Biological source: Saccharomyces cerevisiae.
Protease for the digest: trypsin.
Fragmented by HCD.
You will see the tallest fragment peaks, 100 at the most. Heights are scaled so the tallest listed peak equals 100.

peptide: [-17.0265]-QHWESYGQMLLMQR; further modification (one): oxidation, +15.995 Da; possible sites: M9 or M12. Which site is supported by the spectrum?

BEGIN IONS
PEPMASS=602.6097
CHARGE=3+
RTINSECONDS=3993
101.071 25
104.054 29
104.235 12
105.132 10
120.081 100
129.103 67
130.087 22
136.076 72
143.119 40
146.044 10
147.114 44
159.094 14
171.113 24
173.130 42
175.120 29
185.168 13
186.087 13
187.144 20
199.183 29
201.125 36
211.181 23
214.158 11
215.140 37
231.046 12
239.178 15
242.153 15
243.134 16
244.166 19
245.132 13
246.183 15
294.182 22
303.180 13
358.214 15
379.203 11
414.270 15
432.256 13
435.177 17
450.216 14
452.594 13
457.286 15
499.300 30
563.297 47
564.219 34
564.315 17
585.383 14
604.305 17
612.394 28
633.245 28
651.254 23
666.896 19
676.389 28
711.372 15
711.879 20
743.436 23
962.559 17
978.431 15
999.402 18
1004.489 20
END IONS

Result: site M12, [-17.0265]-QHWESYGQMLLM[+15.9949]QR. Looking at y_3 at 450.216, y_4 at 563.297 and y_5 at 676.389, the match is with M12, not with M9.

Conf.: 99%
Explained peaks:
175.120: y_1
303.180: y_2
450.216: y_3
563.297: y_4
676.389: y_5
435.177: b_3
564.219: b_4
651.254: b_5
999.402: b_8
499.300: y_4-CH4SO
633.245: b_5-H2O
101.071: imm(Q)
104.054: imm(M)
136.076: imm(Y)
159.094: imm(W)